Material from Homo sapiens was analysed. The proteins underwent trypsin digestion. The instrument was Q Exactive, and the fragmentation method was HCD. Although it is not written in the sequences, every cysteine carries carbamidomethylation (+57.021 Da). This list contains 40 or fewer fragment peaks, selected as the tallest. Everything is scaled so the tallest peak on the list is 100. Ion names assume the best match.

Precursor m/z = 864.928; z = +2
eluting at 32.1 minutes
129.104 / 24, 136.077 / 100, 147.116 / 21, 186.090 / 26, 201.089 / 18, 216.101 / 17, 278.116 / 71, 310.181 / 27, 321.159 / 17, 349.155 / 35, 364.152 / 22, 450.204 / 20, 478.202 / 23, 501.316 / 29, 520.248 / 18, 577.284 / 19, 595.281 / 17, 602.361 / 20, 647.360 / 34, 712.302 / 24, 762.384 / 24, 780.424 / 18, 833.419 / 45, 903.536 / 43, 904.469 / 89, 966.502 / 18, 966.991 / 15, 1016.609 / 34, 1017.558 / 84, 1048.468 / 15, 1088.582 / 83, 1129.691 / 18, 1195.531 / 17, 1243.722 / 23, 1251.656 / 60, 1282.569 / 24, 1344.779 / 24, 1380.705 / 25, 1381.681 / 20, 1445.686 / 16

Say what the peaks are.
147.116 -> y1 +K, 310.181 -> y2 +Y, 647.360 -> y5 +HTV, 762.384 -> y6 +D, 833.419 -> y7 +A, 904.469 -> y8 +A, 1017.558 -> y9 +L, 1088.582 -> y10 +A, 1251.656 -> y11 +Y, 1380.705 -> y12 +E, 278.116 -> b3 +GGY, 349.155 -> b4 +A, 478.202 -> b5 +E, 712.302 -> b7 +YA, 129.104 -> y1-H2O, 321.159 -> a4, 450.204 -> a5, 201.089 -> internal AE, 364.152 -> internal YAE, 136.077 -> immonium Y

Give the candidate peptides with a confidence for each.
#1 GGYAEYALAADHTVYK: near certain, 99%

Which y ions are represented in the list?
y1, y2, y5, y6, y7, y8, y9, y10, y11 and y12.

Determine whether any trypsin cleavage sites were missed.
None present.

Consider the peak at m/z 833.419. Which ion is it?
Peak m/z 833.419 -> y7: the last 7 residues (ADHTVYK), charge 1+.